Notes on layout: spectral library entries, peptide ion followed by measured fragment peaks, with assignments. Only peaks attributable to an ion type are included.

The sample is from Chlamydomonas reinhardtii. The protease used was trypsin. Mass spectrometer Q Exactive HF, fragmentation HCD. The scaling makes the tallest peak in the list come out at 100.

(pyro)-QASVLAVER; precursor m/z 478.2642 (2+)
158.092 8 y1-NH3
175.119 65 y1
252.097 11 b3-H2O
270.108 7 b3
287.135 10 y2-NH3
304.161 22 y2
341.180 31 a4
351.164 17 b4-H2O
369.173 32 b4
403.230 36 y3
474.266 100 y4
482.256 9 b5
587.351 100 y5
686.416 9 y6
Confidence in the match: high, 99%

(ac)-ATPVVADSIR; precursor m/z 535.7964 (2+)
175.119 23 y1
294.145 18 b3-H2O
375.234 28 y3
428.748 12 y8^2+
490.260 12 y4
561.299 42 y5
660.367 100 y6
759.434 46 y7
856.488 47 y8
Confidence in the match: high, 99%